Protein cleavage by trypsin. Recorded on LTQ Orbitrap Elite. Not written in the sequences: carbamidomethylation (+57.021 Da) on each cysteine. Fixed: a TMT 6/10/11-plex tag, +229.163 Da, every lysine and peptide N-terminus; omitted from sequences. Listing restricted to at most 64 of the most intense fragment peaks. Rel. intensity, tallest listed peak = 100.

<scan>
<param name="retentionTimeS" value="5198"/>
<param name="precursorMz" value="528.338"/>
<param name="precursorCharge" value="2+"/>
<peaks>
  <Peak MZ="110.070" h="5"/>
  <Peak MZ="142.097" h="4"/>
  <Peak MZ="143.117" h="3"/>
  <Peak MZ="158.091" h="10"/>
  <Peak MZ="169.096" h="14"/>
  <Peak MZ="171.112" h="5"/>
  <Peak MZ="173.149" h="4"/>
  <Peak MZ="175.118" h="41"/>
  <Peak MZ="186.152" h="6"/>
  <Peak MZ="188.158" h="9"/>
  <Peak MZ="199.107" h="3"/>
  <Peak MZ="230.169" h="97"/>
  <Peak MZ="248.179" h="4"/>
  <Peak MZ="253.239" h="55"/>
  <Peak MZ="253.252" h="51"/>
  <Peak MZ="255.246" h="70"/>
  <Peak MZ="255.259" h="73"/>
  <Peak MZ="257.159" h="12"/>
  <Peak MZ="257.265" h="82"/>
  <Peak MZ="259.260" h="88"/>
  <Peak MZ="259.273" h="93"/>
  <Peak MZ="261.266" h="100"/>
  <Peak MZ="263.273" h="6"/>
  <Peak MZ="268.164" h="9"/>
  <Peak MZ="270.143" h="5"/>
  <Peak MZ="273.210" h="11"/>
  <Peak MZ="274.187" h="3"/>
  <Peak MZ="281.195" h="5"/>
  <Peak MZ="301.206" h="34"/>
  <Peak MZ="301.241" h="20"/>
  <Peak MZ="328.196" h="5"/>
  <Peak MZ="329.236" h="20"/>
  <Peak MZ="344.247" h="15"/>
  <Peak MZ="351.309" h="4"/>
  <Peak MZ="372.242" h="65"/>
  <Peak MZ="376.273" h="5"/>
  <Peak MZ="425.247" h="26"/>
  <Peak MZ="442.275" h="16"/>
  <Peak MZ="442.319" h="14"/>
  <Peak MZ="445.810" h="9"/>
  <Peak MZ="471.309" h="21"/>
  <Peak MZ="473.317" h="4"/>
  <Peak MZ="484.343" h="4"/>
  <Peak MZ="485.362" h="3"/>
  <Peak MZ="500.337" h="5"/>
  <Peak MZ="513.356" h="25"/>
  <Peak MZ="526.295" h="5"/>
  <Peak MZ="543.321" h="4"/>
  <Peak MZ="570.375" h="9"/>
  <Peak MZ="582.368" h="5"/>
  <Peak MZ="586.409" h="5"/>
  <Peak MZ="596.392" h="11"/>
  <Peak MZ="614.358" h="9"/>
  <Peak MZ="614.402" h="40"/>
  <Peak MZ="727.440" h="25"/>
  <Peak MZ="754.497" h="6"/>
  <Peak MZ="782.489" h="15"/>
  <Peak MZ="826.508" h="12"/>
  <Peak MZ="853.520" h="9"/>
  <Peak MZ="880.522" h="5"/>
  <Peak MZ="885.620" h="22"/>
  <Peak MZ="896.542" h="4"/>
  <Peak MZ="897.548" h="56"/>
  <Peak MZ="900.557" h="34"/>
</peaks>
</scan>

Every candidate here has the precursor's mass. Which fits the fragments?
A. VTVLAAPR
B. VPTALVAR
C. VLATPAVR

Result: C, VLATPAVR. Count of matched b and y ions: 3 for A, 3 for B and 11 for C.

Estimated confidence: almost certain, 99%
Fragment assignments: y1-NH3+ (158.09); y1+ (175.12); tag ion (230.17); y2-NH3+ (257.16); internal PAV (268.16); internal ATP (270.14); y2+ (274.19); a1+ (301.24); y3-NH3+ (328.20); b1+ (329.24); y4-NH3+ (425.25); y4+ (442.28); b2+ (442.32); a3+ (485.36); b3+ (513.36); y5-NH3+ (526.30); y5+ (543.32); a4+ (586.41); b4-H2O+ (596.39); y6+ (614.36); b4+ (614.40); y7+ (727.44); a6+ (754.50); b6+ (782.49)